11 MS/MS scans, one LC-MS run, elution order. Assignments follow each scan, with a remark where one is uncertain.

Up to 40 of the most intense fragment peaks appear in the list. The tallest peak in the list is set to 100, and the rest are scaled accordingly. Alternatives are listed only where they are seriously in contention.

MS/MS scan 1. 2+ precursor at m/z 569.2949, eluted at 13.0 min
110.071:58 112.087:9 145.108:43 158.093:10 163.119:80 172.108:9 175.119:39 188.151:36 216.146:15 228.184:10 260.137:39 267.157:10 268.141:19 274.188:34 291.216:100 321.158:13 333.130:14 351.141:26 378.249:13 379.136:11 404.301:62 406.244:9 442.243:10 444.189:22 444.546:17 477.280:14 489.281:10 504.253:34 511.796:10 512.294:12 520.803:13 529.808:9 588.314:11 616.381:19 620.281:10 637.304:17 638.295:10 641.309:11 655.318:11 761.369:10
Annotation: 291.216 -> y1+; 406.244 -> y2+; 477.280 -> y3+; 260.137 -> b1+; 274.188 -> y1-NH3+; 588.314 -> y4-NH3+; 145.108 -> intact tag
Matches:
* (itraq4)-DLC(cam)QADK(itraq4), 90%
Molecular formula: C41[13C]6H80N12[15N]2O16S
Precursor error: +1.1 ppm
Share of listed intensity explained: 27%
Bonds covered: 4 of 6
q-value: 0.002
Measured neutral mass: 1136.575 Da

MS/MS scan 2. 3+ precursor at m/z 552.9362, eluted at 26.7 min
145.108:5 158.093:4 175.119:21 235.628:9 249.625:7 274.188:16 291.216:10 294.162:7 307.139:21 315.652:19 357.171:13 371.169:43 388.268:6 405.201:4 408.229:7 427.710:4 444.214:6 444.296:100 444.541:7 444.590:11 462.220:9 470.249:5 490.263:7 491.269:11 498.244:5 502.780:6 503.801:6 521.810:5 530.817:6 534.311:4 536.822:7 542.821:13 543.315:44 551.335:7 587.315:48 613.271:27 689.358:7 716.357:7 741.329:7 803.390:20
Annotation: 175.119 -> y1+; 274.188 -> y2+; 490.263 -> y4+; 587.315 -> y5+; 294.162 -> y5++; 716.357 -> y6+; 803.390 -> y7+; 498.244 -> b3+; 249.625 -> b3++; 613.271 -> b4+; 307.139 -> b4++; 741.329 -> b5+; 371.169 -> b5++; 427.710 -> b6++; 158.093 -> y1-NH3+; 462.220 -> b7-H2O++; 470.249 -> a3+; 357.171 -> int. DQL; 444.214 -> int. DQLS; 145.108 -> intact tag
Matches:
* (itraq4)-DTHDQLSEPSEVR, 98%
Molecular formula: C65[13C]3H109N20[15N]O27
Precursor error: -0.3 ppm
Share of listed intensity explained: 49%
Bonds covered: 9 of 12
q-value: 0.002
Measured neutral mass: 1655.787 Da

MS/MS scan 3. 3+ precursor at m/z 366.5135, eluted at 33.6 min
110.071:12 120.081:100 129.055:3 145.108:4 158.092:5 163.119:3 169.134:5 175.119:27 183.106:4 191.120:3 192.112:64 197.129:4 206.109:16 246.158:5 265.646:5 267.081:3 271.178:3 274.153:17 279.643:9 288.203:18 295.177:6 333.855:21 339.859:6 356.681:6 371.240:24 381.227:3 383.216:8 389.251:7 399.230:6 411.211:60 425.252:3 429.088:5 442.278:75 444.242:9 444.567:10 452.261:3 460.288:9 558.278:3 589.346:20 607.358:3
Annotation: 175.119 -> y1+; 288.203 -> y2+; 274.153 -> b1+; 411.211 -> b2+; 206.109 -> b2++; 558.278 -> b3+; 279.643 -> b3++; 158.092 -> y1-NH3+; 271.178 -> y2-NH3+; 371.240 -> y3-H3PO4+; 442.278 -> y4-H3PO4+; 589.346 -> y5-H3PO4+; 295.177 -> y5-H3PO4++; 356.681 -> b5-H3PO4++; 246.158 -> a1+; 383.216 -> a2+; 333.855 -> parent-H3PO4+++; 110.071 -> imm H; 120.081 -> imm F; 145.108 -> intact tag
Matches:
* (itraq4)-EHFAT(ph)IR, 90%
Molecular formula: C43[13C]3H73N13[15N]O15P
Precursor error: -0.2 ppm
Share of listed intensity explained: 74%
Bonds covered: 5 of 6
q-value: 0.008
Measured neutral mass: 1096.519 Da

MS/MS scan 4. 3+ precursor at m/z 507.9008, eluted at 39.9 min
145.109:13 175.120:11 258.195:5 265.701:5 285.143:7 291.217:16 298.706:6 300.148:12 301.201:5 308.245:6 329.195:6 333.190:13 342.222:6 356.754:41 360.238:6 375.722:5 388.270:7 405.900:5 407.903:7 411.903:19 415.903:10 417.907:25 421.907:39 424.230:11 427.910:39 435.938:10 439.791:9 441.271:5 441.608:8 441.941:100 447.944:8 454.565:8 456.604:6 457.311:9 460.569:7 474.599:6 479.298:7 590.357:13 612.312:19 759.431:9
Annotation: none made
Matches: unidentified
Measured neutral mass: 1520.681 Da

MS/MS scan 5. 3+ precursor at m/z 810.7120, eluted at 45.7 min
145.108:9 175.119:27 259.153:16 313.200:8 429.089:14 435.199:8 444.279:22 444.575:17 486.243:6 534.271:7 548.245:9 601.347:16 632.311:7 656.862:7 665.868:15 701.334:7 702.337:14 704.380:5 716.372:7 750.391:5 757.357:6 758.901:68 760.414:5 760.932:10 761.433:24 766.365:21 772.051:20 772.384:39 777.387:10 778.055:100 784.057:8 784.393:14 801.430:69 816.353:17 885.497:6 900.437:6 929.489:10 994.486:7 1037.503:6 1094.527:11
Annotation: 175.119 -> y1+; 435.199 -> y3+; 534.271 -> y4+; 704.380 -> y6+; 801.430 -> y7+; 929.489 -> y8+; 601.347 -> y9++; 665.868 -> y10++; 758.901 -> y12++; 259.153 -> b1+; 632.311 -> b5+; 656.862 -> y10-H2O++; 750.391 -> y12-NH3++; 1037.503 -> y18-H3PO4++; 486.243 -> b4-H2O+; 701.334 -> b6-H3PO4+; 702.337 -> b11-H3PO4++; 766.365 -> b12-H3PO4++; 778.055 -> parent-H3PO4+++; 145.108 -> intact tag
Matches:
* (itraq4)-NSGTQS(ph)DGEEK(itraq4)QPGLVMER, 65%
* (itraq4)-NS(ph)GTQSDGEEK(itraq4)QPGLVMER, 20%
* (itraq4)-NSGT(ph)QSDGEEK(itraq4)QPGLVMER, 15%
These differ only in where the modification sits.
Measured neutral mass: 2429.114 Da

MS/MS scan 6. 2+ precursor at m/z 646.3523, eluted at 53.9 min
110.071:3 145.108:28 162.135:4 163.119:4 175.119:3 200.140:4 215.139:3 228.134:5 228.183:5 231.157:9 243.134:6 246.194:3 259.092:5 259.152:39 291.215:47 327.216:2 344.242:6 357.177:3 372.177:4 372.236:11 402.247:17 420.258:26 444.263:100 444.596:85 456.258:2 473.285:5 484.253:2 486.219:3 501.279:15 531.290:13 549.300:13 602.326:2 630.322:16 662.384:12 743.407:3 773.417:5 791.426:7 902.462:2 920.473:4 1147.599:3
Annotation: 291.215 -> y1+; 420.258 -> y2+; 549.300 -> y3+; 662.384 -> y4+; 791.426 -> y5+; 920.473 -> y6+; 259.152 -> b1+; 372.236 -> b2+; 501.279 -> b3+; 630.322 -> b4+; 743.407 -> b5+; 402.247 -> y2-H2O+; 531.290 -> y3-H2O+; 773.417 -> y5-H2O+; 902.462 -> y6-H2O+; 484.253 -> b3-NH3+; 231.157 -> a1+; 344.242 -> a2+; 473.285 -> a3+; 602.326 -> a4+; 215.139 -> int. LE-CO; 243.134 -> int. LE; 259.092 -> int. EE; 372.177 -> int. LEE; 145.108 -> intact tag
Matches:
* (itraq4)-NLEELEEK(itraq4), 99%
Molecular formula: C50[13C]6H94N12[15N]2O20
Precursor error: -0.8 ppm
Share of listed intensity explained: 57%
Bonds covered: 7 of 7
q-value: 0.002
Measured neutral mass: 1290.690 Da

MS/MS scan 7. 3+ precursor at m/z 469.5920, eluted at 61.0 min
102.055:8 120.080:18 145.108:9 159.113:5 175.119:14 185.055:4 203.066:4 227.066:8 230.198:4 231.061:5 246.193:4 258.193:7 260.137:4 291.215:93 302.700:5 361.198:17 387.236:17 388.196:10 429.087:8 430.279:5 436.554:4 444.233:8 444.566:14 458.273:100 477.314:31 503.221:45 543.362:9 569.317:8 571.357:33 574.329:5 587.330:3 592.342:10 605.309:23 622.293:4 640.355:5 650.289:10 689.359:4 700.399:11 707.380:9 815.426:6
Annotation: 291.215 -> y1+; 477.314 -> y3+; 592.342 -> y4+; 258.193 -> b1+; 387.236 -> b2+; 458.273 -> b3+; 571.357 -> b4+; 700.399 -> b5+; 815.426 -> b6+; 574.329 -> y4-H2O+; 689.359 -> y5-H2O+; 230.198 -> a1+; 430.279 -> a3+; 543.362 -> a4+; 185.055 -> int. DS-H2O; 203.066 -> int. DS; 231.061 -> int. DD; 102.055 -> imm E; 145.108 -> intact tag
Matches:
* (itraq4)-LEAIEDDSVK(itraq4), 98%
Molecular formula: C55[13C]6H103N13[15N]2O22
Precursor error: -0.2 ppm
Share of listed intensity explained: 62%
Bonds covered: 8 of 9
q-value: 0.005
Measured neutral mass: 1405.754 Da

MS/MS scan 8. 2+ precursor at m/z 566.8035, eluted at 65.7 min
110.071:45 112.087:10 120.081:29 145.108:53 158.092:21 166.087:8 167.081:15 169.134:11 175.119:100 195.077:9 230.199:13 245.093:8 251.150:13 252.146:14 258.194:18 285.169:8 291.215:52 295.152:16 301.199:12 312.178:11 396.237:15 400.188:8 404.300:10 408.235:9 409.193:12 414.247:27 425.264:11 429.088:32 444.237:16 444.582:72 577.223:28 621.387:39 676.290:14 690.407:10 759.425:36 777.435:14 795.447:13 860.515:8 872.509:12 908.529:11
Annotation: none made
Matches: unassigned
Measured neutral mass: 1131.592 Da

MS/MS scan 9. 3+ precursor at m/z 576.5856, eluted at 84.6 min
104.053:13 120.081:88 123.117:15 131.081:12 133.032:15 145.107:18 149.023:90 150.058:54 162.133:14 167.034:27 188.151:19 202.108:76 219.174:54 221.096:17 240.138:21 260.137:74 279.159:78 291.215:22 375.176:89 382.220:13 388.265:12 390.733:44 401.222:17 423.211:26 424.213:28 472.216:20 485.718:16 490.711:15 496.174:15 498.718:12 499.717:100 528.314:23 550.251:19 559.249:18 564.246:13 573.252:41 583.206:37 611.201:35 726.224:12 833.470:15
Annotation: none made
Matches: no confident match
Measured neutral mass: 1726.735 Da

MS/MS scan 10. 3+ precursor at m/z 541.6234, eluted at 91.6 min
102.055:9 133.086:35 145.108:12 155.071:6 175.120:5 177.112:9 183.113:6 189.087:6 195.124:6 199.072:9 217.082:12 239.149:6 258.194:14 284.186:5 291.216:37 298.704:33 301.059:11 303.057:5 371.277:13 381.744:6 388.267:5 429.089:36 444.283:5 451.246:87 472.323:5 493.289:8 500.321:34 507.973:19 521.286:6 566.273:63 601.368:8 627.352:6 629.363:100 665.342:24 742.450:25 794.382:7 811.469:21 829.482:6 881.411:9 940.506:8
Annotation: 291.216 -> y1+; 451.246 -> y2+; 566.273 -> y3+; 665.342 -> y4+; 794.382 -> y5+; 881.411 -> y6+; 258.194 -> b1+; 371.277 -> b2+; 500.321 -> b3+; 629.363 -> b4+; 742.450 -> b5+; 829.482 -> b6+; 811.469 -> b6-H2O+; 940.506 -> b7-H2O+; 472.323 -> a3+; 601.368 -> a4+; 189.087 -> int. SE-CO; 199.072 -> int. SE-H2O; 217.082 -> int. SE; 102.055 -> imm E; 145.108 -> intact tag
Matches:
* (itraq4)-LIEEISEVDC(cam)K(itraq4), 99%
Molecular formula: C64[13C]6H119N15[15N]2O24S
Precursor error: +0.4 ppm
Share of listed intensity explained: 70%
Bonds covered: 10 of 10
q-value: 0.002
Measured neutral mass: 1621.848 Da

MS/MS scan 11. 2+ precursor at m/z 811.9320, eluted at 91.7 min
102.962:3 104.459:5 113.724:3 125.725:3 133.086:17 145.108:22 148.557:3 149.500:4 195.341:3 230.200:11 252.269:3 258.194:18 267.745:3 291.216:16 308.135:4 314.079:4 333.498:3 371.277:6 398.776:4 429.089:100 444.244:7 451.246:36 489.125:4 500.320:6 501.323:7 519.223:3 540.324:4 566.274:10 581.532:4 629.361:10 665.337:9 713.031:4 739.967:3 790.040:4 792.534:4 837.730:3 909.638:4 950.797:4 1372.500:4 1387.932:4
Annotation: 291.216 -> y1+; 451.246 -> y2+; 566.274 -> y3+; 665.337 -> y4+; 258.194 -> b1+; 371.277 -> b2+; 500.320 -> b3+; 629.361 -> b4+; 230.200 -> a1+; 145.108 -> intact tag
Matches:
* (itraq4)-LIEEISEVDC(cam)K(itraq4), 98%
Molecular formula: C64[13C]6H119N15[15N]2O24S
Precursor error: +1.1 ppm
Share of listed intensity explained: 39%
Bonds covered: 8 of 10
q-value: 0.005
Measured neutral mass: 1621.849 Da

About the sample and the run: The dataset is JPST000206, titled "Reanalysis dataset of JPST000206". The sample is from Homo sapiens. Quantitative phosphoproteomics comparing a metastatic clone of the colorectal cancer cell line HCT116 with its non-metastatic parent clone. Conditions of this sample: strain: HCT116; material: cells; extract: IMAC phosphopeptide enrichment; itraq mix: metastatic clone (116, 117) and non-metastatic parent clone (114, 115). For digestion, trypsin was used. The mass spectrometer was LTQ Orbitrap Velos.